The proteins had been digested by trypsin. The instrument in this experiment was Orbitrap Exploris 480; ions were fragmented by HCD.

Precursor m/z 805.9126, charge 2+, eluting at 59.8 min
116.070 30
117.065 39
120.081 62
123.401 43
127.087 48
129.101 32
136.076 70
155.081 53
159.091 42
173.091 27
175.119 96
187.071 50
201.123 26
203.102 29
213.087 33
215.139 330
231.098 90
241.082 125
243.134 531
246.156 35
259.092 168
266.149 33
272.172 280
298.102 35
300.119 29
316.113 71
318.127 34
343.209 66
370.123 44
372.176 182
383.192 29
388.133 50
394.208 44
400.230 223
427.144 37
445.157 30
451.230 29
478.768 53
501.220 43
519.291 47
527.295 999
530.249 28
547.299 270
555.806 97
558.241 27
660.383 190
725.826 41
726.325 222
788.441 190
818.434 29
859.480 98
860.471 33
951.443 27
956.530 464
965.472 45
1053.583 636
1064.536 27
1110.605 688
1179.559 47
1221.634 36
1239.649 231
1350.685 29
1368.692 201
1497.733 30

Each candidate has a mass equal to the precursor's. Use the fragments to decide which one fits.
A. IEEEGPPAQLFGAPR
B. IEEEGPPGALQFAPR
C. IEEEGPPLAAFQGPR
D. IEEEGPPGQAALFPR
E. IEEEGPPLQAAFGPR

IEEEGPPAQLFGAPR, candidate A.

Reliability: very strong
Matched peaks:
527.295	y10²⁺
1110.605	y11
1053.583	y10
243.134	b2
956.530	y9
215.139	a2
272.172	y2
547.299	y5
1239.649	y12
400.230	y4
1368.692	y13
788.441	y7
660.383	y6
372.176	b3
259.092	int EE
241.082	int EE-H2O
859.480	y8
555.806	y11²⁺
175.119	y1
231.098	int EE-CO
316.113	int EEG
343.209	y3
120.081	imm(F)
155.081	int GP
478.768	y9²⁺
388.133	int EEE
187.071	int EG
127.087	int GP-CO
370.123	int EEE-H2O
394.208	int PPAQ
501.220	b4
1221.634	y12-H2O
298.102	int EEG-H2O
266.149	int PPA
1497.733	y14
445.157	int EEEG
1350.685	y13-H2O
530.249	a5
951.443	b9
558.241	b5